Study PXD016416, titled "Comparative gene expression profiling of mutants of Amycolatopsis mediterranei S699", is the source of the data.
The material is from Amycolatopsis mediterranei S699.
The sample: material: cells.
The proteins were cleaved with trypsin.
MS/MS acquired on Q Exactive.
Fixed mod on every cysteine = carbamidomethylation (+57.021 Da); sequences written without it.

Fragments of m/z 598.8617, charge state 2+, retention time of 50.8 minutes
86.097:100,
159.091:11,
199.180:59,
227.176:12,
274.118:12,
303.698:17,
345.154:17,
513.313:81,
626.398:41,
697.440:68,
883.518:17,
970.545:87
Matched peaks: 513.313 (y5), 626.398 (y6), 697.440 (y7), 883.518 (y8), 970.545 (y9), 227.176 (b2), 199.180 (a2), 274.118 (SW internal), 345.154 (SWA internal), 86.097 (imm(L/I)), 159.091 (imm(W))
ID: LLSWALPAAVR (confidence 99%)
PTMs: none | Molecular formula: C57H93N15O13 | Mass error: +0.9 ppm | Cleavages seen: 5 of 10 | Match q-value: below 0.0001 | Source protein: hydroxyacid-oxoacid transhydrogenase (RAM_01725, A0A9R0NQL7) | Species: Amycolatopsis mediterranei